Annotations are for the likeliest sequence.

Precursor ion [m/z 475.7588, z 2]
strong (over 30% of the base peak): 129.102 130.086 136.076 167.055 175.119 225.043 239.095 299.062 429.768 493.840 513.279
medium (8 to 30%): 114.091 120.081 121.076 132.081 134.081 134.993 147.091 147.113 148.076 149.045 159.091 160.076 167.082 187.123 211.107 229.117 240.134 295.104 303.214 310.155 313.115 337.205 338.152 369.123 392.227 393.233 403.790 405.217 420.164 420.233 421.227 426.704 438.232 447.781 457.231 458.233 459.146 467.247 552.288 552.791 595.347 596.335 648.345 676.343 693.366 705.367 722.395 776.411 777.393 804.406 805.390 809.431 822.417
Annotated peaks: y_1 +K at 147.113, y_3 +YQ at 438.232, y_5 +QR at 722.395, y_6 +S at 809.431, y_6²⁺ at 405.217, b_2 +[Formyl]-IS at 229.117, b_4 +QR at 513.279, b_5 +Y at 676.343, b_6 +Q at 804.406, y_1-H2O at 129.102, y_1-NH3 at 130.086, y_5-NH3 at 705.367, b_2-H2O at 211.107, a_1 at 114.091, a_5 at 648.345, a_6 at 776.411, p-NH3²⁺ at 467.247, immonium Y at 136.076
Putative peptide: [Formyl]-ISQRYQK
Est. probability: 85%
Could also be: none of these, 15%
Modifications: formylation on the N-terminus
Monoisotopic mass: 949.4981 Da
Error: +5.2 ppm
Protein match: Alpha-S2-casein (CSN1S2, P02663)
Neutral mass: 949.503 Da

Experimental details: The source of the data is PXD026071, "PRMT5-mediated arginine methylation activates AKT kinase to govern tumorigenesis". The sample derives from Homo sapiens. The study asks whether arginine methylation directly regulates AKT kinase activity and identifies PRMT5-mediated symmetric dimethylation of AKT1 at R391. For mass spectrometry, HA-AKT1 was expressed in HEK293T cells, immunoprecipitated, gel-purified and digested to map the methylation site. Peptides were generated by digestion with trypsin. Fragmentation: HCD; instrument: Orbitrap Fusion Lumos.